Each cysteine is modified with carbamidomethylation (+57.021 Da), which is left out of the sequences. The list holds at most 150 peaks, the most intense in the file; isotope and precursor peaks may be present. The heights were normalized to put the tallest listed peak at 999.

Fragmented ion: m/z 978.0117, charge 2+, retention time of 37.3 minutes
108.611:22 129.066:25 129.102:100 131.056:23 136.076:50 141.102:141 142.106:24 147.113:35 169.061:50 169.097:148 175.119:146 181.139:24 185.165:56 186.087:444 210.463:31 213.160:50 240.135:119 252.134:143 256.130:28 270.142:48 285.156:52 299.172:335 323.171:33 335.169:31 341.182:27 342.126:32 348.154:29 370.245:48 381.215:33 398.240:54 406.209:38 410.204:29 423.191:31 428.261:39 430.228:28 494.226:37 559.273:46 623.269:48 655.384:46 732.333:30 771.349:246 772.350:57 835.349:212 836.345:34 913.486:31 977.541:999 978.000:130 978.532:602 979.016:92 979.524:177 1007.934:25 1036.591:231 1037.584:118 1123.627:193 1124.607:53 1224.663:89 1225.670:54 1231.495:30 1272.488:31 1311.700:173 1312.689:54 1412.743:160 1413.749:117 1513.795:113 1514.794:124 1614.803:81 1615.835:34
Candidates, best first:
1) APATTTTSTSPQGVNLGPVR [0.99]
PTMs: none
Precursor error: -1.6 ppm
Matched intensity: 32%
Cleavages seen: 12 of 19
From protein: Uncharacterized protein (PTTT1_LOCUS22232, A0A8J9X4N8)
Protein positions: 47-66
Protein's organism: Phaeodactylum tricornutum
Measured neutral mass: 1954.009 Da
Termini: one end was not made by the enzyme
Ion assignments: a2 = 141.102, a2+i = 142.106, b2 = 169.097, y1 = 175.119, b3 = 240.135, PAT-18 internal = 252.134, PAT internal = 270.142, QGV internal = 285.156, b4-18 = 323.171, b4 = 341.182, y4 = 428.261, y6 = 655.384, y10 = 1036.591, y11 = 1123.627, y12 = 1224.663, y12+i = 1225.670, y13 = 1311.700, y14 = 1412.743, y14+i = 1413.749, y15 = 1513.795, y15+i = 1514.794

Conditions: The sample comes from Phaeodactylum tricornutum. The sample: strain: Pt1 CCMP2561; material: cells; time: 7 days. Protease for the digest: trypsin. How were the spectra acquired? On Q Exactive HF, using HCD.